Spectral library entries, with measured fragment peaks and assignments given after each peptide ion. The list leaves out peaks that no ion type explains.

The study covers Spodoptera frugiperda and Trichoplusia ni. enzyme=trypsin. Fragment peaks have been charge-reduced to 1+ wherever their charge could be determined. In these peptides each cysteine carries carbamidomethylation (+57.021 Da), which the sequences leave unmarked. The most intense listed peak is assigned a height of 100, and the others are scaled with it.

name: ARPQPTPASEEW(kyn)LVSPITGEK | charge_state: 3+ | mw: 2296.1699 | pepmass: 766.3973
Product m/z  Abund %  assignment
129.103  15.0  y1-H2O
130.087  9.7  y1-NH3
141.103  6.6  int. PA-CO
147.113  19.9  y1
169.097  10.4  int. PA
171.113  5.7  int. PT-CO
183.149  8.8  int. PI-CO
185.165  8.2  int. LV-CO
187.108  4.7  int. VS
189.087  4.7  int. SE-CO
199.071  5.1  int. SE-H2O
199.108  5.1  int. PT
211.119  24.0  b2-NH3
211.144  6.0  int. PI
213.160  3.7  int. LV
217.082  10.9  int. SE
226.119  14.0  int. PQ
228.146  20.1  b2
238.119  8.0  int. PAS-H2O
256.130  5.7  int. PAS
298.176  4.6  int. SPI
302.114  20.3  int. EW(kyn)-H2O
304.166  5.8  int. W(kyn)L
312.191  6.4  int. PIT
320.124  7.6  int. EW(kyn)
322.685  4.2  y6^2
333.177  20.9  y3
346.124  6.8  int. SEE
385.175  5.5  int. PASE
399.226  3.9  int. SPIT
416.213  6.6  y4-H2O
434.225  50.4  y4
453.256  26.8  b4
498.254  7.1  int. PITGE
514.211  6.6  int. PASEE
547.311  4.5  y5
623.366  10.6  a6
626.352  4.1  y6-H2O
633.348  12.0  b6-H2O
644.362  67.5  y6
651.357  61.1  b6
704.285  11.7  int. PASEEW(kyn)
713.386  7.1  y7-H2O
730.397  5.0  b7-H2O
731.394  100.0  y7
791.455  12.5  a8
819.449  39.8  b8
830.463  69.5  y8
878.484  5.1  a9
888.471  14.1  b9-H2O
906.480  18.5  b9
943.547  32.7  y9
1007.526  14.3  a10
1017.515  10.4  b10-H2O
1035.523  44.1  b10
1115.610  5.2  y10-H2O
1133.621  12.8  y10
1136.569  5.5  a11
1146.559  4.3  b11-H2O
1164.572  20.9  b11
1326.645  14.9  a12
1336.628  3.9  b12-H2O
1354.638  28.2  b12
1531.755  14.3  y14-H2O
Conf.: 0.90